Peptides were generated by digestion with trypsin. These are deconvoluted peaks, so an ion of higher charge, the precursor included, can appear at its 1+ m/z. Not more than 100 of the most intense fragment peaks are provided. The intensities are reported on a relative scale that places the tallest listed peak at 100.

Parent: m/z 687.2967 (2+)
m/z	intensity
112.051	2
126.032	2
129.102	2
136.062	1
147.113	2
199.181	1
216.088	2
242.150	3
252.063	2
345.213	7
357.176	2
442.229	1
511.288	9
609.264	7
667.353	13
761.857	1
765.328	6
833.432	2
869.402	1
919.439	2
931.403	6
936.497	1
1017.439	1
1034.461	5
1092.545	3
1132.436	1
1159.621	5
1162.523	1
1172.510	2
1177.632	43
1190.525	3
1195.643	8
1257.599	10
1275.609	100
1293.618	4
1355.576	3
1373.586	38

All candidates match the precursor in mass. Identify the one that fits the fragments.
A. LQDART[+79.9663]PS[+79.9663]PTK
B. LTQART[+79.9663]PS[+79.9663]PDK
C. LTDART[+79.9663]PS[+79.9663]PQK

Answer: A
b and y ions matched in the spectrum: 7 for A, 1 for B and 1 for C.

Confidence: good, 95%
Annotated peaks: 129.102 -> y1-H2O, 147.113 -> y1, 242.150 -> b2, 345.213 -> y3, 357.176 -> b3, 511.288 -> y5-H3PO4, 609.264 -> y5, 667.353 -> b6-H3PO4, 765.328 -> b6, 919.439 -> y8-H3PO4, 931.403 -> b8-H3PO4, 1034.461 -> y9-H3PO4, 1132.436 -> y9, 1162.523 -> y10-H3PO4, 1373.586 -> precursor